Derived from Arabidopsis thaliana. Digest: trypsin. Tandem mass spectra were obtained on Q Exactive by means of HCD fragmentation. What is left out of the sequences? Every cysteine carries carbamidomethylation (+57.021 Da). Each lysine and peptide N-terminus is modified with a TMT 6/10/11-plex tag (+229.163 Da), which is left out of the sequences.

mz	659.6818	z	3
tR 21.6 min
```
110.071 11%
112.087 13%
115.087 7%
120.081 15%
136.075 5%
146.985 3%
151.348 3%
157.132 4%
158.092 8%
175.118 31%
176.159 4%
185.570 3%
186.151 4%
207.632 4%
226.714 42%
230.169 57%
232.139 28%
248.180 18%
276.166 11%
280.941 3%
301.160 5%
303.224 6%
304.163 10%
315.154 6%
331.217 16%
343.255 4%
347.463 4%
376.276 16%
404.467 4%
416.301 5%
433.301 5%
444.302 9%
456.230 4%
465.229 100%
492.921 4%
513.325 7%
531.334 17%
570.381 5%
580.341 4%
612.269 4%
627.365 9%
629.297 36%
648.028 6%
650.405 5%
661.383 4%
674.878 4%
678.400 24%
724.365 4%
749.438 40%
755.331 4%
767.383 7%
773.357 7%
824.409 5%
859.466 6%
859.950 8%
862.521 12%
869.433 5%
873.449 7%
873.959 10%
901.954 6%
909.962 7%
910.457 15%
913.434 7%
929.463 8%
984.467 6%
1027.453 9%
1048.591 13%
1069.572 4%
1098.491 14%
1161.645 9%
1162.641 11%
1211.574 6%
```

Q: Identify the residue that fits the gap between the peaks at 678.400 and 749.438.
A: gap=71.038; residue=alanine (A); residue mass=71.037

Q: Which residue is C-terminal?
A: The residue is arginine (R).

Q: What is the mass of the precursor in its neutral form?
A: Subtract 1.00728 from the m/z and multiply the result by 3: 1976.024 Da.

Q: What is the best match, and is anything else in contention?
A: TLSFAIADGSRPGNEGR (confident)

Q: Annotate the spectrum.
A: 112.087 (imm(R-17)), 120.081 (imm(F)), 158.092 (y1-17), 175.118 (y1), 230.169 (tag ion), 232.139 (y2), 301.160 (int. GSR), 303.224 (a1), 315.154 (y6^2), 331.217 (b1), 416.301 (a2), 444.302 (b2), 456.230 (y9-18^2), 465.229 (y9^2), 513.325 (b3-18), 531.334 (b3), 612.269 (y6-17), 629.297 (y6), 650.405 (a4), 674.878 (b11^2), 678.400 (b4), 749.438 (b5), 767.383 (y15^2), 862.521 (b6), 873.449 (b15^2), 873.959 (b15^2 isotope), 901.954 (b16^2), 929.463 (y9), 1027.453 (y10-17), 1048.591 (b8), 1098.491 (y11-17), 1211.574 (y12-17)

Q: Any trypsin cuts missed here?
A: Zero.

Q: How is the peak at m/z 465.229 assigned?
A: m/z 465.229 represents y9^2, namely the last 9 residues (GSRPGNEGR), charge 2+.

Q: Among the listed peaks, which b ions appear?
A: b1, b2, b3, b4, b5, b6, b8, b11, b15 and b16.

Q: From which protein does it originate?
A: Alanine--tRNA ligase (ALATS, P36428), residues 357 to 373; it is shared, with other genes numbering 4.